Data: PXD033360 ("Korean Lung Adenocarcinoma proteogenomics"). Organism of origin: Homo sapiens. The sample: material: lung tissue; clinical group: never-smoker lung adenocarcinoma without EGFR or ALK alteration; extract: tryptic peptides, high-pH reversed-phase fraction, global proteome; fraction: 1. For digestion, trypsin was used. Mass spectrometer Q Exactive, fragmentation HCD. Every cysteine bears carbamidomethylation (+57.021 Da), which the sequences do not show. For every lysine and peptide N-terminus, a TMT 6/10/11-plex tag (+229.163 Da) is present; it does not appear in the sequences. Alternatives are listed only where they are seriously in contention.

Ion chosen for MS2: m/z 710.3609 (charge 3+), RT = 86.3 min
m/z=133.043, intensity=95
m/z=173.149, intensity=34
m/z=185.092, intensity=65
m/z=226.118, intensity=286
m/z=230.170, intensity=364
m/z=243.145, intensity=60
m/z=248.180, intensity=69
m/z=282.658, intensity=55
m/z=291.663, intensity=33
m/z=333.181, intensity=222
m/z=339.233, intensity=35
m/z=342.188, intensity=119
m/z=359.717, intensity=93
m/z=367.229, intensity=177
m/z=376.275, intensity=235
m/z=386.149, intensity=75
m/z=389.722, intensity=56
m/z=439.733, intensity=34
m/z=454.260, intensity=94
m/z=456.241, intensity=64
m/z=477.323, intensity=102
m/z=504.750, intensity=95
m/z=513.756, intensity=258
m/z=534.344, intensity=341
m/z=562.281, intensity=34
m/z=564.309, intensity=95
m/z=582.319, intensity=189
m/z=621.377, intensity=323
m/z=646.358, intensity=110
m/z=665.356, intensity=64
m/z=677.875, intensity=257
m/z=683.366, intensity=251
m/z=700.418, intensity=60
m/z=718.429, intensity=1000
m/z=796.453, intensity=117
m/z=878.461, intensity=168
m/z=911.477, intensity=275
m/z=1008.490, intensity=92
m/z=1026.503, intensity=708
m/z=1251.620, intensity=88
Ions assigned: 376.28 (y1 +K) | 477.32 (y2 +T) | 534.34 (y3 +G) | 621.38 (y4 +S) | 718.43 (y5 +P) | 359.72 (y5 2+) | 878.46 (y6 +C) | 439.73 (y6 2+) | 367.23 (b1 +H) | 454.26 (b2 +S) | 582.32 (b3 +Q) | 291.66 (b3 2+) | 683.37 (b4 +T) | 342.19 (b4 2+) | 796.45 (b5 +I) | 911.48 (b6 +D) | 456.24 (b6 2+) | 1026.50 (b7 +D) | 513.76 (b7 2+) | 562.28 (b8 2+ +P) | 1251.62 (b9 +Q) | 700.42 (y5-H2O) | 564.31 (b3-H2O) | 282.66 (b3-H2O 2+) | 665.36 (b4-H2O) | 333.18 (b4-H2O 2+) | 389.72 (b5-H2O 2+) | 1008.49 (b7-H2O) | 504.75 (b7-H2O 2+) | 339.23 (a1) | 185.09 (int. PS) | 226.12 (int. PQ) | 386.15 (int. PQC) | 133.04 (Imm-C(cam)) | 230.17 (whole tag)
Sequence: HSQTIDDPQCPSGTK 0.99
Elemental formula: C83[13C]8H147N23[15N]2O31S
Monoisotopic mass: 2128.0625 Da
Error: -0.7 ppm
Bonds covered: 14 of 14
Protein: Collagen alpha-1(IV) chain (COL4A1, P02462)
Protein positions: 1451-1465
Measured neutral mass: 2128.061 Da
Residues the ladder does not order: none